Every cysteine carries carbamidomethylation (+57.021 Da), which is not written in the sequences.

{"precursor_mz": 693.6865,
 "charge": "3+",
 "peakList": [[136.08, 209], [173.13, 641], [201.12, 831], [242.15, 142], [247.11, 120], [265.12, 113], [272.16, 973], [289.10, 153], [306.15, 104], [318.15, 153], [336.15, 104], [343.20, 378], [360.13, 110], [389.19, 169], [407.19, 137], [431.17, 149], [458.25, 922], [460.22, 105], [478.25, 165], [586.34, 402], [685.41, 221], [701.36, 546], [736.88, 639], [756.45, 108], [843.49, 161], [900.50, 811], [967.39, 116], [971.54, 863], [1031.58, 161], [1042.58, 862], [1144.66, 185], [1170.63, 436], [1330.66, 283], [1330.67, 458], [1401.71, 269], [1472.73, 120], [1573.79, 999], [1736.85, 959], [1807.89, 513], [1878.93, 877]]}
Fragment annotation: 458.25: y3+ +PWR, 586.34: y4+ +K, 685.41: y5+ +V, 756.45: y6+ +A, 843.49: y7+ +S, 900.50: y8+ +G, 971.54: y9+ +A, 1042.58: y10+ +A, 1170.63: y11+ +Q, 1330.67: y12+ +C, 1401.71: y13+ +A, 701.36: y13++, 1472.73: y14+ +A, 736.88: y14++, 1573.79: y15+ +T, 1736.85: y16+ +Y, 1807.89: y17+ +A, 1878.93: y18+ +A, 201.12: b2+ +SL, 272.16: b3+ +A, 343.20: b4+ +A, 173.13: a2+, 247.11: internal YT-H2O, 265.12: internal YT, 289.10: internal CQ, 306.15: internal AAY, 336.15: internal AYT, 407.19: internal AAYT, 431.17: internal AACQ, 136.08: immonium Y
Interpretation: SLAAYTAACQAAGSAVKPWR
Match confidence: 0.99
PTMs: only the fixed ones
Formula: C91H143N27O27S
Order not fixed by the main ion series: S1-L2, P18-R20

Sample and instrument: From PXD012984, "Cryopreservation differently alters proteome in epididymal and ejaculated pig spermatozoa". organism=Sus scrofa domesticus. The sample: material: spermatozoa. Peptides were generated by digestion with trypsin. Data were collected on TripleTOF 5600.